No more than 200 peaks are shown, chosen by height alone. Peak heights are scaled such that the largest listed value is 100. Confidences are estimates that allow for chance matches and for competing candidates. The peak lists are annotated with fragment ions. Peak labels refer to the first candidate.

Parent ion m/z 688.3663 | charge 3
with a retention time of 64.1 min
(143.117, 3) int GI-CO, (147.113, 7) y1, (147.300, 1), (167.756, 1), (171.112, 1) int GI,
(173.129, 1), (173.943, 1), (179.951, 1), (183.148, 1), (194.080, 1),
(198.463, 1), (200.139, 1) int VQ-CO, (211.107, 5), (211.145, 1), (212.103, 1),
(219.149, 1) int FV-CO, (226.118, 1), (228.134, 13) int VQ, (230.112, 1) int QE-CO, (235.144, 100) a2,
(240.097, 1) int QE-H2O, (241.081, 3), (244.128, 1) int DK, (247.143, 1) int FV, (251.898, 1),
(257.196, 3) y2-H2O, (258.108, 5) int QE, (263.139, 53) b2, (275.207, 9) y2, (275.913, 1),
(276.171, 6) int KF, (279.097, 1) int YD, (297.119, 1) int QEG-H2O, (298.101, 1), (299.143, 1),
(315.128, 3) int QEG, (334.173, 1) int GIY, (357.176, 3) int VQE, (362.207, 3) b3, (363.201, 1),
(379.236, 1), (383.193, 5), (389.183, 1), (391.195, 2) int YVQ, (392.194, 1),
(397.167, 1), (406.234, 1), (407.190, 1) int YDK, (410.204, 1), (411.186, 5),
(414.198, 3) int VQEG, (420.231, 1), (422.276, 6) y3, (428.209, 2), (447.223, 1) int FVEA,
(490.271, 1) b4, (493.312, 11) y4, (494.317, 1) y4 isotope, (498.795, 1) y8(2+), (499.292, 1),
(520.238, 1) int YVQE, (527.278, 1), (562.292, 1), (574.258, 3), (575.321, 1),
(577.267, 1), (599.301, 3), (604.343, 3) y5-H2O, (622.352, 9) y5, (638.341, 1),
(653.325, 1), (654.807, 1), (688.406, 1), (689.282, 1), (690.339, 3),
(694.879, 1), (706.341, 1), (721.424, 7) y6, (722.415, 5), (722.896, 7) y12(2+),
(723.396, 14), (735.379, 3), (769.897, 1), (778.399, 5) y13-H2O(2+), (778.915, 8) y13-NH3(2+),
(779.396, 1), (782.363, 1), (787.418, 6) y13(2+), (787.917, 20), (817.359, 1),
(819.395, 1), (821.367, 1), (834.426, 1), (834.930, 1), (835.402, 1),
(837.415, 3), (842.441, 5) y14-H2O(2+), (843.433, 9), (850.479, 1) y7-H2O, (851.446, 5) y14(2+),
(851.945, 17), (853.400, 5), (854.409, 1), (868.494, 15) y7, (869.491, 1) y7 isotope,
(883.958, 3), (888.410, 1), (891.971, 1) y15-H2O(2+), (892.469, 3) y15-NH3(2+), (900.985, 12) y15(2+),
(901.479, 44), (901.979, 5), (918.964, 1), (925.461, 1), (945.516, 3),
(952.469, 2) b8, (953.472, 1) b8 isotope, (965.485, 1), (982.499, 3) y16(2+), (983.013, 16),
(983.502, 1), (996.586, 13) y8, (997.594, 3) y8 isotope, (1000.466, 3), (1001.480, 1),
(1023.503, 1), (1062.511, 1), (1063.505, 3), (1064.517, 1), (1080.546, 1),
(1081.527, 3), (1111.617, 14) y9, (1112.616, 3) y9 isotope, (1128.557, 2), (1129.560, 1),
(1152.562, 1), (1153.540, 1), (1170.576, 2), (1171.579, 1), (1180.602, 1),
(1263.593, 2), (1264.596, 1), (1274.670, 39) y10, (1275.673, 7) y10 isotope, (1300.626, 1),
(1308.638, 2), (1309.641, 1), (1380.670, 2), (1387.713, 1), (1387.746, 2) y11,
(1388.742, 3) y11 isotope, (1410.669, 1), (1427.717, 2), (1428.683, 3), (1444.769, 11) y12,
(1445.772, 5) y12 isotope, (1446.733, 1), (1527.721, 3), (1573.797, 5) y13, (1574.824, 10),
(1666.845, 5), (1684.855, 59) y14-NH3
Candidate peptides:
#1 VYVQEGIYDKFVEAFKK, 99%
Error: -0.2 ppm
Bond coverage: 16 of 16
From protein: Aldehyde dehydrogenase (SMACR_08869, A0A8S8ZEQ2)
Residues: 306-322

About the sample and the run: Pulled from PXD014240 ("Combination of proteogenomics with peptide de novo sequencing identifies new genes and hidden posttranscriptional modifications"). The biological material was derived from Sordaria macrospora. Digestion protease: trypsin.